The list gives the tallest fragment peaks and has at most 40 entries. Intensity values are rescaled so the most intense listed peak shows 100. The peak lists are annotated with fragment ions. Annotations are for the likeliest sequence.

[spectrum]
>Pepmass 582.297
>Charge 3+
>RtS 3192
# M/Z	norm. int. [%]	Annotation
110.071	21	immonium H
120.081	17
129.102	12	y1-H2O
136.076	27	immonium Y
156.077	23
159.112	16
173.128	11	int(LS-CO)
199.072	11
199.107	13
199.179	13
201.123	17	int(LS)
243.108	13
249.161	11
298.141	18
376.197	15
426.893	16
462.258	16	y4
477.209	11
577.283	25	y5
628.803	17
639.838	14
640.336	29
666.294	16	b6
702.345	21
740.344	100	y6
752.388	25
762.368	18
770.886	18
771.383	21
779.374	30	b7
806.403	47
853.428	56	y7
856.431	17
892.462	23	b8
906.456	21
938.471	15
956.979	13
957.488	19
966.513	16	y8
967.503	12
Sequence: DNGK(+43.01)HALIIYDDLSK - 0.40
Measured neutral mass: 1743.869 Da

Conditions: organism=Homo sapiens. Sample details: material: colon biopsy tissue; clinical group: severe ulcerative colitis; treatment: none (no infliximab history). The digestion used trypsin. The fragmentation method was HCD, and the measurements were made on Orbitrap Exploris 480.